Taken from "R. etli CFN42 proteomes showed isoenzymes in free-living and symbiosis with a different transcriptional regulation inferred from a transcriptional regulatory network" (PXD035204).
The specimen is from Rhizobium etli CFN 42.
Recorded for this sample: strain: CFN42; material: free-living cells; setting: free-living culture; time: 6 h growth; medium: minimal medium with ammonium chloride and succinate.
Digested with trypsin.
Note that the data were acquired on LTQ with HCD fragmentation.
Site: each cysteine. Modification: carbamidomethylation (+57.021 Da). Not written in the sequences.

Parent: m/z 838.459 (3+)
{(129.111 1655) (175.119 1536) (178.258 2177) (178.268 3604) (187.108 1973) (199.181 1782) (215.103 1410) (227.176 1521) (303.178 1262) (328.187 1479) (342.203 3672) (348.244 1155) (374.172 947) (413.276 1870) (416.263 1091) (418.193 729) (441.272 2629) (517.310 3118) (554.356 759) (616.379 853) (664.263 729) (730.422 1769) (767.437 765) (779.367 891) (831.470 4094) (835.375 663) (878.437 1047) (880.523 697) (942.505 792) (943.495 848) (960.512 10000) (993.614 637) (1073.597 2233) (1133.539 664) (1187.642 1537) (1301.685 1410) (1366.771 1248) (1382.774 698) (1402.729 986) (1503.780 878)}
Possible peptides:
#1 ILDVISAAGGLTTNNIETNVTLQR (very strong)
Mods: none | Monoisotopic mass: 2512.3497 Da | Protein: Exopolysaccharide export protein (pssN, Q2K587) | Location: 205-228 | Neutral mass: 2512.355 Da | Order not shown by the fragments: S6-L11
Annotated peaks:
{(129.111 1655) [?] (175.119 1536) [y1] (178.258 2177) [?] (178.268 3604) [?] (187.108 1973) [int(DV-CO)] (199.181 1782) [a2] (215.103 1410) [int(DV)] (227.176 1521) [b2] (303.178 1262) [y2] (328.187 1479) [int(LDV)] (342.203 3672) [b3] (348.244 1155) [?] (374.172 947) [?] (413.276 1870) [a4] (416.263 1091) [y3] (418.193 729) [?] (441.272 2629) [b4] (517.310 3118) [y4] (554.356 759) [b5] (616.379 853) [y5] (664.263 729) [?] (730.422 1769) [y6] (767.437 765) [?] (779.367 891) [?] (831.470 4094) [y7] (835.375 663) [?] (878.437 1047) [?] (880.523 697) [?] (942.505 792) [y8-H2O] (943.495 848) [y8-NH3] (960.512 10000) [y8] (993.614 637) [?] (1073.597 2233) [y9] (1133.539 664) [?] (1187.642 1537) [y10] (1301.685 1410) [y11] (1366.771 1248) [?] (1382.774 698) [?] (1402.729 986) [y12] (1503.780 878) [y13]}